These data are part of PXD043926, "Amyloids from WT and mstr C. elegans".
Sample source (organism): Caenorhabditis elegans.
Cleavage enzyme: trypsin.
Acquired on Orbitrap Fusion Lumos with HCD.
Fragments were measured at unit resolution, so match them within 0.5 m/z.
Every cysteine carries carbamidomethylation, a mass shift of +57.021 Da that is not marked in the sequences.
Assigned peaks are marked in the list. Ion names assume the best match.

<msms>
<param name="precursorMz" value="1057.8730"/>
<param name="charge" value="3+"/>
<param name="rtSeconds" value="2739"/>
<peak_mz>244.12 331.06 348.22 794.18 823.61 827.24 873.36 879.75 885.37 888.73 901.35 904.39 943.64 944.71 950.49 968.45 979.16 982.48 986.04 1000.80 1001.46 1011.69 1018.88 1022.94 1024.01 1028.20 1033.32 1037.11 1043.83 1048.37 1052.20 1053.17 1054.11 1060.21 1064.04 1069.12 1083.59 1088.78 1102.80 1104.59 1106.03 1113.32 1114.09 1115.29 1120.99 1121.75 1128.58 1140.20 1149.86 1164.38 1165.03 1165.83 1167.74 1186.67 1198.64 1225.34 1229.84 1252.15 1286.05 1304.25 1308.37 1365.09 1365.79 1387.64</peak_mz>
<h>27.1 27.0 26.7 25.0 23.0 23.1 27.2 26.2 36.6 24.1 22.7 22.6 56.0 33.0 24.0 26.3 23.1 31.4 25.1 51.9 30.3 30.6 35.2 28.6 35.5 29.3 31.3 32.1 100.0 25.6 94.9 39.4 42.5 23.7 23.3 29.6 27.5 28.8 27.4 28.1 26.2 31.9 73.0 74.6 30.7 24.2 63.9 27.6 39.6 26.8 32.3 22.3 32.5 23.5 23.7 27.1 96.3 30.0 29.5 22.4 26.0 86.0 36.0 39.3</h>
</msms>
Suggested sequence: not identified